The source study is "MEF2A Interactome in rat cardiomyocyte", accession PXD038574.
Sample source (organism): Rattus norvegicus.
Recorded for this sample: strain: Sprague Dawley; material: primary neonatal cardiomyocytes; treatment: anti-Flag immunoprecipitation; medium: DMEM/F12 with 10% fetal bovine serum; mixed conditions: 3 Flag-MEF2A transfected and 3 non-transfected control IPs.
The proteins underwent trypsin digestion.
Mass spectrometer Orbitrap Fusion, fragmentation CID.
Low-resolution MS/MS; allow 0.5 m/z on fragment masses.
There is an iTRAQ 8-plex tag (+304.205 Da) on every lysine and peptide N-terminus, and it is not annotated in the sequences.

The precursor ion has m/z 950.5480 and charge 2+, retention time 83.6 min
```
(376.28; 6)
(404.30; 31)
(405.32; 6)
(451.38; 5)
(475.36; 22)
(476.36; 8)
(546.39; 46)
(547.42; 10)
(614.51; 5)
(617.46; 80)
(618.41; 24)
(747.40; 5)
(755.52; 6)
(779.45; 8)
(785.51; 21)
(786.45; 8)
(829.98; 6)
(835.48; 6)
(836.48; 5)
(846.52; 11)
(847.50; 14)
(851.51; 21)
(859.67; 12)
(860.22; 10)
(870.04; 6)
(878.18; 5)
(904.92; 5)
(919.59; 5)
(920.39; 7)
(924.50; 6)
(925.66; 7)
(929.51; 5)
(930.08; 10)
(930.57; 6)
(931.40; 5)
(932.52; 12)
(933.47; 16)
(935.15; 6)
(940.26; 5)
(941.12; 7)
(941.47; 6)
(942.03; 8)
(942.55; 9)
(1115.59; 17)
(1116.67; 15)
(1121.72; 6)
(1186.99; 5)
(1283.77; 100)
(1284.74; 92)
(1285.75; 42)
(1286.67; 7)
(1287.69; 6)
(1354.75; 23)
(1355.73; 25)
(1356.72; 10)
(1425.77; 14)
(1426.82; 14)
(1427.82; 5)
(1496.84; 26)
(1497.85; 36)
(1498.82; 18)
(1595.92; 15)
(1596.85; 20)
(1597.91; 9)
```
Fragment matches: 1283.77: y13 | 1284.74: y13 M+1 | 617.46: b4 | 546.39: b3 | 1497.85: b14-H2O | 404.30: b1 | 1496.84: y16 | 618.41: b4 M+1 | 1354.75: y14 | 475.36: b2 | 785.51: b6 | 1498.82: b14-H2O M+1 | 1115.59: y11 | 1116.67: y11 M+1 | 1426.82: y15 M+1 | 1425.77: y15 | 547.42: b3 M+1 | 476.36: b2 M+1 | 786.45: b6 M+1 | 779.45: y7 | 925.66: a8 | 941.47: parent-H2O 2+ | 1121.72: b10 | 405.32: b1 M+1 | 930.57: y9-NH3 | 376.28: a1 | 929.51: y9-H2O
Candidate: VAAAPAPAPAPAPEPLR
Reliability: 90%
Runners-up: n/a
Elemental formula: C80[13C]7H142N23[15N]O23
Monoisotopic mass: 1899.0885 Da
Precursor mass error: -3.7 ppm
Explained intensity: 64%
Bond coverage: 6 of 16
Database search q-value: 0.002
From protein: Myosin light chain 4 (Myl4, P17209)
Organism: Rattus norvegicus
Measured neutral mass: 1899.081 Da
Residues the ladder does not order: P5-A6, P7-A10, P11-R17